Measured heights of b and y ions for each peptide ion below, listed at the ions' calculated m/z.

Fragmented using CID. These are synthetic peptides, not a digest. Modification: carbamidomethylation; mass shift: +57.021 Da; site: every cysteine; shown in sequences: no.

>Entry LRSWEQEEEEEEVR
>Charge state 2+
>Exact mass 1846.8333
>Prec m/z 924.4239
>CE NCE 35
m/z;Int.;annotation
270.192;4.39;b2
274.187;23.07;y2
357.224;49.44;b3
403.230;29.66;y3
460.204;14.28;y7^2+
529.749;2.20;b8^2+
532.273;72.51;y4
543.304;19.78;b4
588.754;15.38;y9^2+
594.270;4.39;b9^2+
658.791;6.59;b10^2+
661.315;62.65;y5
672.346;96.68;b5
723.313;4.39;b11^2+
746.315;3.30;y11^2+
787.834;6.59;b12^2+
789.831;3.30;y12^2+
790.358;58.25;y6
800.405;31.86;b6
837.368;3.30;b13^2+
867.882;7.69;y13^2+
919.400;3.30;y7
929.448;24.17;b7
1048.443;40.65;y8
1058.490;75.83;b8
1176.501;70.31;y9
1187.533;80.22;b9
1305.544;38.45;y10
1316.575;74.71;b10
1445.618;61.52;b11
1491.623;26.37;y11
1574.661;100.00;b12
1578.655;68.12;y12
1673.729;57.13;b13

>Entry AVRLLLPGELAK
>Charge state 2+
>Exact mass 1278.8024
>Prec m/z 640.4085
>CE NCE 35
m/z;Int.;annotation
218.150;10.00;y2
327.214;8.00;b3
331.234;15.00;y3
410.774;2.00;b8^2+
440.298;6.00;b4
460.277;2.00;y4
475.295;18.01;b9^2+
517.298;8.00;y5
531.837;7.00;b10^2+
553.382;28.00;b5
555.356;3.00;y10^2+
567.356;6.00;b11^2+
604.890;1.00;y11^2+
614.351;71.00;y6
666.466;100.00;b6
727.435;14.00;y7
763.519;3.00;b7
820.540;8.00;b8
840.519;6.00;y8
949.583;73.00;b9
953.603;9.00;y9
1062.667;37.01;b10
1133.704;47.00;b11

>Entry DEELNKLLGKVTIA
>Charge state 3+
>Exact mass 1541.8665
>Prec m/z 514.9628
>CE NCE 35
m/z;Int.;annotation
203.139;1.00;y2
245.077;4.00;b2
351.231;6.00;y7^2+
365.174;4.00;b6^2+
374.119;2.00;b3
407.773;16.00;y8^2+
421.716;11.00;b7^2+
471.821;3.00;y9^2+
478.258;33.01;b8^2+
487.203;3.00;b4
506.769;4.00;b9^2+
528.842;2.00;y10^2+
531.350;1.00;y5
585.384;9.00;y11^2+
588.372;39.99;y6
601.246;2.00;b5
620.351;3.00;b11^2+
649.906;16.00;y12^2+
670.875;18.99;b12^2+
701.456;16.00;y7
714.427;1.00;y13^2+
727.417;100.00;b13^2+
729.341;8.00;b6
842.425;12.00;b7
955.509;4.00;b8

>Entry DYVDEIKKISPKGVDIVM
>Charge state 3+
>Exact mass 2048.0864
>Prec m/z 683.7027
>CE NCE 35
m/z;Int.;annotation
249.127;2.00;y2
279.098;1.00;b2
552.800;1.00;b9^2+
596.316;4.00;b10^2+
786.935;2.00;b14^2+
836.471;3.00;y15^2+
844.449;4.00;b15^2+
886.005;3.00;y16^2+
900.991;58.01;b16^2+
950.525;100.00;b17^2+

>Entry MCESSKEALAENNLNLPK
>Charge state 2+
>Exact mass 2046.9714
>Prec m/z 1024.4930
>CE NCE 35
m/z;Int.;annotation
292.078;2.00;b2
357.250;6.00;y3
421.121;10.00;b3
471.293;11.00;y4
508.153;7.00;b4
584.377;9.00;y5
595.185;5.00;b5
598.835;2.00;y11^2+
618.765;2.00;b11^2+
663.357;2.00;y12^2+
675.787;1.00;b12^2+
698.420;15.00;y6
723.280;15.00;b6
727.404;10.00;y13^2+
770.920;7.00;y14^2+
789.350;7.00;b14^2+
812.462;50.00;y7
814.436;21.00;y15^2+
846.372;7.00;b15^2+
852.323;37.99;b7
878.957;13.00;y16^2+
902.914;34.01;b16^2+
923.360;43.99;b8
941.505;66.02;y8
951.440;6.00;b17^2+
958.973;10.00;y17^2+
1012.542;100.00;y9
1036.444;39.99;b9
1107.481;43.99;b10
1125.626;64.01;y10
1196.663;77.98;y11
1236.524;35.01;b11
1325.706;71.00;y12
1350.566;10.00;b12
1453.801;16.00;y13
1464.609;8.00;b13
1540.833;11.00;y14
1577.693;15.00;b14
1627.865;9.00;y15
1691.736;17.00;b15
1756.908;4.00;y16
1804.820;56.98;b16

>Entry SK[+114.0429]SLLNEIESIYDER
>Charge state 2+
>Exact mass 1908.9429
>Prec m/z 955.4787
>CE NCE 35
m/z;Int.;annotation
304.162;36.01;y2
330.177;12.00;b2
417.209;7.00;b3
419.188;14.00;y3
512.751;6.00;y8^2+
530.293;11.00;b4
564.798;2.00;b9^2+
582.252;60.01;y4
608.314;3.00;b10^2+
643.377;31.01;b5
695.336;25.00;y5
757.420;12.00;b6
782.368;81.98;y6
790.894;2.00;y13^2+
868.423;7.00;b14^2+
886.463;23.00;b7
911.411;79.98;y7
999.547;33.01;b8
1024.495;64.01;y8
1128.589;34.01;b9
1153.537;40.99;y9
1215.622;10.00;b10
1267.580;100.00;y10
1328.706;40.99;b11
1380.664;48.00;y11
1491.769;13.00;b12
1493.748;23.00;y12
1580.780;52.98;y13
1606.796;26.00;b13
1735.839;6.00;b14

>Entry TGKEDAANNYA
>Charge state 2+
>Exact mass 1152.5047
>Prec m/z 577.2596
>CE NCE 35
m/z;Int.;annotation
253.118;10.00;y2
287.171;3.00;b3
367.161;4.00;y3
416.214;4.00;b4
451.204;12.00;b9^2+
481.204;10.00;y4
498.225;3.00;y9^2+
526.736;1.00;y10^2+
531.241;11.00;b5
532.736;100.00;b10^2+
552.241;7.00;y5
602.278;15.00;b6
623.278;6.00;y6
673.315;23.00;b7
738.305;2.00;y7
787.358;13.00;b8
867.348;6.00;y8
901.401;24.00;b9
995.443;1.00;y9

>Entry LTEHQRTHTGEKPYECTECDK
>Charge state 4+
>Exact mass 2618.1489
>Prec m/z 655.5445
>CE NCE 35
m/z;Int.;annotation
215.139;2.70;b2
262.140;4.05;y2
276.110;2.70;y4^2+
326.634;4.05;y5^2+
383.204;2.70;b6^2+
406.649;2.70;y6^2+
422.170;16.21;y3
433.728;2.70;b7^2+
471.171;2.70;y7^2+
481.241;5.40;b4
486.867;1.35;y11^3+
502.257;17.57;b8^2+
505.875;5.40;y12^3+
539.557;6.76;y13^3+
551.213;12.16;y4
552.702;9.46;y8^2+
560.281;13.51;b14^3+
581.292;2.70;b10^2+
585.243;10.81;y14^3+
601.229;21.62;y9^2+
603.296;17.57;b15^3+
609.299;10.81;b5
618.926;21.62;y15^3+
645.813;9.46;b11^2+
665.276;8.11;y10^2+
670.960;17.57;y16^3+
690.322;4.05;b17^3+
709.860;12.16;b12^2+
713.646;45.95;y17^3+
729.797;8.11;y11^2+
733.336;13.51;b18^3+
758.308;22.97;y12^2+
759.332;67.58;y18^3+
765.400;17.57;b6
786.679;4.05;b19^3+
802.346;100.00;y19^3+
808.832;45.95;y13^2+
812.291;33.79;y6
825.022;52.69;b20^3+
836.029;39.18;y20^3+
839.918;35.13;b14^2+
866.448;5.40;b7
877.361;8.11;y14^2+
904.440;6.76;b15^2+
927.885;9.46;y15^2+
941.334;14.87;y7
984.455;2.70;b16^2+
1003.507;2.70;b8
1034.979;2.70;b17^2+
1099.500;2.70;b18^2+
1104.397;5.40;y8
1201.450;21.62;y9

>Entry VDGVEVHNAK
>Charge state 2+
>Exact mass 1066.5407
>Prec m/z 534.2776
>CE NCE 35
m/z;Int.;annotation
215.103;6.00;b2
218.150;2.00;y2
272.124;14.00;b3
332.193;10.00;y3
349.185;5.00;y6^2+
371.193;6.00;b4
398.719;3.00;y7^2+
427.230;100.00;y8^2+
461.225;2.00;b9^2+
469.252;26.00;y4
484.743;28.00;y9^2+
500.235;7.00;b5
568.320;22.00;y5
599.304;4.00;b6
697.363;70.02;y6
736.362;10.00;b7
796.431;4.00;y7
850.405;3.00;b8
853.453;20.00;y8
921.442;6.00;b9
968.480;6.00;y9

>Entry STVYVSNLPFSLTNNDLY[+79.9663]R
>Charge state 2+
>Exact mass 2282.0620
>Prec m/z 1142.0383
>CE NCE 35
m/z;Int.;annotation
418.149;2.00;y2
451.219;1.00;b4
531.233;2.00;y3
550.287;3.00;b5
646.260;3.00;y4
710.319;1.00;y11^2+
751.362;2.00;b7
760.303;5.00;y5
864.446;22.00;b8
867.398;3.00;y14^2+
874.345;7.00;y6
916.933;5.00;y15^2+
975.393;21.00;y7
998.464;12.00;y16^2+
1047.998;4.00;y17^2+
1088.477;9.00;y8
1108.567;6.00;b10
1175.509;15.00;y9
1195.599;3.00;b11
1308.683;5.00;b12
1322.578;3.00;y10
1409.731;2.00;b13
1419.630;100.00;y11
1523.774;1.00;b14
1532.714;10.00;y12
1646.757;5.00;y13
1733.789;18.01;y14
1752.844;2.00;b16
1832.858;2.00;y15
1865.928;1.00;b17